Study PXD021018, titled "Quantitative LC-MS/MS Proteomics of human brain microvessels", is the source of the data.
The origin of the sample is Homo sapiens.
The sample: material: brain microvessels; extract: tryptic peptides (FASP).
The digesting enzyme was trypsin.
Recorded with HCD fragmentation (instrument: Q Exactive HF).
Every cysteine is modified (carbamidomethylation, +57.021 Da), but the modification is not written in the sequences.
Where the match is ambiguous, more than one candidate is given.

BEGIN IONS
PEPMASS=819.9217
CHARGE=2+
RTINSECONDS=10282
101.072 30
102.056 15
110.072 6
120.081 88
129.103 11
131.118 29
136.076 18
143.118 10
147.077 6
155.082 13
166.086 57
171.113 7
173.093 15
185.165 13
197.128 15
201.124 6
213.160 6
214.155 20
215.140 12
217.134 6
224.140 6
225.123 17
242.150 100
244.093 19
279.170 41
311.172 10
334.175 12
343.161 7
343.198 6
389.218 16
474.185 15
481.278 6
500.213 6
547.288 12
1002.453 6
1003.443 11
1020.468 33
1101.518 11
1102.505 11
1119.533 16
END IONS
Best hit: LQTGFTENEVLQIF
Confidence: 0.99
Mods: none; Molecular formula: C75H115N17O24; Precursor error: -0.8 ppm; Explained intensity: 75%; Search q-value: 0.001; From protein: AP2-associated protein kinase 1 (AAK1, Q2M2I8); Taxon: Homo sapiens; Order not fixed by the main ion series: L1-Q2, G4-F5, T6-E9, L11-Q12
Explained peaks: 166.086 y1, 279.170 y2, 242.150 b2, 343.198 b3, 547.288 b5, 1020.468 b9, 1119.533 b10, 389.218 y3-H2O, 224.140 b2-H2O, 225.123 b2-NH3, 1002.453 b9-H2O, 1003.443 b9-NH3, 1101.518 b10-H2O, 1102.505 b10-NH3, 214.155 a2, 185.165 internal-VL-CO, 213.160 internal-VL, 244.093 internal-EN, 343.161 internal-NEV, 474.185 internal-TENE, 101.072 imm Q, 102.056 imm E, 120.081 imm F